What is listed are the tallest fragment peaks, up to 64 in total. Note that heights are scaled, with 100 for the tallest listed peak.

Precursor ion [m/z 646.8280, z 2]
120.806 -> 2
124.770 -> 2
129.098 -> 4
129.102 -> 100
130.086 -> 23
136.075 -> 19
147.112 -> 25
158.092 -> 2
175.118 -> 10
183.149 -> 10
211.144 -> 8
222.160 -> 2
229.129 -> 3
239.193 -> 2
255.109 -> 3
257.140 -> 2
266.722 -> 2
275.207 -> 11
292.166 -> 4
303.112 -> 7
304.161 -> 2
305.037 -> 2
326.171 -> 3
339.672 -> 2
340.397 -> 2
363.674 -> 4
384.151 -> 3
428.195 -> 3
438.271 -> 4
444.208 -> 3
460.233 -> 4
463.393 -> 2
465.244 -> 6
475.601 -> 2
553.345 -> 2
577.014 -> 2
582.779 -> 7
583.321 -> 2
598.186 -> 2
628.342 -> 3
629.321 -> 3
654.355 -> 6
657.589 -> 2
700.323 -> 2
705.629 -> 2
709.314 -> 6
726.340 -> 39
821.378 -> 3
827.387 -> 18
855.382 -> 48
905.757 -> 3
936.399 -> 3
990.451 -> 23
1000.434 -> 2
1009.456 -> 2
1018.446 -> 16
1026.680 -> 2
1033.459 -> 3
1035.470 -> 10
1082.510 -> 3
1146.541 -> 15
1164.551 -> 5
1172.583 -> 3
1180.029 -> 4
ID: (+26)-IADREDEYKK - 90%
Precursor mass error: +0.5 ppm
Intensity explained: 75%
Backbone bonds with an ion: 6 of 9
Residues whose order the peaks leave open: I1-A2, R4-D6
Fragment annotation: 129.102 y1-H2O, 855.382 b7, 726.340 b6, 147.112 y1, 990.451 a8, 130.086 y1-NH3, 136.075 imm. Y, 827.387 a7, 1018.446 b8, 1146.541 b9, 275.207 y2, 183.149 a2, 211.144 b2, 709.314 b6-NH3, 465.244 b4-NH3, 438.271 y3, 292.166 int(YK), 363.674 b6 2+, 1082.510 y8, 326.171 b3, 428.195 b7 2+, 1000.434 b8-H2O

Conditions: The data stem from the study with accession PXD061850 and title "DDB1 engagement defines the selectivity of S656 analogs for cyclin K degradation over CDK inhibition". The sample was taken from Homo sapiens. Proteins were proteolysed with trypsin. Data were collected with HCD fragmentation on Q Exactive HF.